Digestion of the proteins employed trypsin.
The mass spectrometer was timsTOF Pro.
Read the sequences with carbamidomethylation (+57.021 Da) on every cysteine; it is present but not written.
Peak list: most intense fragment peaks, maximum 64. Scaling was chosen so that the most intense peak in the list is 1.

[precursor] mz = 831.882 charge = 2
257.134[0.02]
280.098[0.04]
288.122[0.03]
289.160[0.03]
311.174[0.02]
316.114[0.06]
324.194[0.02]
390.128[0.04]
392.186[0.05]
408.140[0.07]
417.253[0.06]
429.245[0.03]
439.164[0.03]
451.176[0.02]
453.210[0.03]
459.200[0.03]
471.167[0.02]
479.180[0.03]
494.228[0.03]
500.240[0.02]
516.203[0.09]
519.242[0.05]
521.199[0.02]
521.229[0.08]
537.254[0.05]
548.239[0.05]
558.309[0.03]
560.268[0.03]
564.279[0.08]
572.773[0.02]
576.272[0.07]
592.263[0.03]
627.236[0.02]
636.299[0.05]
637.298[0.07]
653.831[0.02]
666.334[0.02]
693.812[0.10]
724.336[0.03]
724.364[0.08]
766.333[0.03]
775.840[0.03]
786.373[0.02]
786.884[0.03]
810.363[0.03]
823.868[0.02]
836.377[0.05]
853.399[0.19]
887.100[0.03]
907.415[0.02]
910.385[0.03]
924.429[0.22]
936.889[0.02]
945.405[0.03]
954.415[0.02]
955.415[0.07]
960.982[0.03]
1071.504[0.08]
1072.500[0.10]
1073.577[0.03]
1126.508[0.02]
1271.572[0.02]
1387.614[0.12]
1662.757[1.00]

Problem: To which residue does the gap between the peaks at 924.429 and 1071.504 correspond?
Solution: It works out to 147.075, which fits phenylalanine (F) (residue mass 147.068).

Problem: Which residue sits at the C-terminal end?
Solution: Residue: lysine (K).

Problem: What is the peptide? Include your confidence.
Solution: LYDEAFAEFCNRK
Confidence in the match: 99%

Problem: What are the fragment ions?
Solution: 316.114 is int(DEA), 390.128 is int(YDE-H2O), 392.186 is b3, 408.140 is int(YDE), 417.253 is y3, 479.180 is int(YDEA), 521.229 is b4, 560.268 is y4-NH3, 592.263 is b5, 636.299 is y10^2, 693.812 is y11^2, 724.364 is y5, 766.333 is y12-H2O^2, 810.363 is b7, 836.377 is y6-NH3, 853.399 is y6, 907.415 is y7-NH3, 924.429 is y7, 1071.504 is y8, 1271.572 is y10, 1662.757 is precursor